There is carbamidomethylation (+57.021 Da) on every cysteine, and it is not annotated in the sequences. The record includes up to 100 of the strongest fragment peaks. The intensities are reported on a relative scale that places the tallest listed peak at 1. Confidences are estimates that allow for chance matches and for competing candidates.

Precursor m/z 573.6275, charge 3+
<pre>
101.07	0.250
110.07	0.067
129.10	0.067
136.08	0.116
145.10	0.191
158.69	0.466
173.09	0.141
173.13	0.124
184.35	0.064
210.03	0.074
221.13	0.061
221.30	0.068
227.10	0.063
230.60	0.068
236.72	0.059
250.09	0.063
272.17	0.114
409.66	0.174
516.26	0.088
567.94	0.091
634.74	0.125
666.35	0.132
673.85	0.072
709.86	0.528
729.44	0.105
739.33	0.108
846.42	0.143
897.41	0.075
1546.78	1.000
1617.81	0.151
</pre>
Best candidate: TAQSGALRDVSEELSR
Estimated confidence: 90%
Modifications: none
Molecular formula: C69H119N23O28
Monoisotopic mass: 1717.8595 Da
Matched intensity: 53%
Bond coverage: 4 of 15
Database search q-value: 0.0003
From protein: Alpha-taxilin (TXLNA, P40222)
Order not shown by the fragments: G5-R16
Annotated peaks: y12²⁺ = 666.35, y13²⁺ +S = 709.86, y14 +Q = 1546.78, y14³⁺ = 516.26, y15 +A = 1617.81, b2 +TA = 173.09, a2 = 145.10, precursor-NH3³⁺ = 567.94, Imm-Q = 101.07

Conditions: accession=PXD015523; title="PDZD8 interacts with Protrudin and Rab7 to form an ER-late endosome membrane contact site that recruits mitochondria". Species of origin: Homo sapiens. Recorded for this sample: strain: HCT116; material: cells; treatment: DSP crosslinking; extract: immunoprecipitation, on-bead tryptic digest. Cleaved with trypsin. Run on Q Exactive Plus. The software merged each recognised isotope cluster into one peak at charge 1.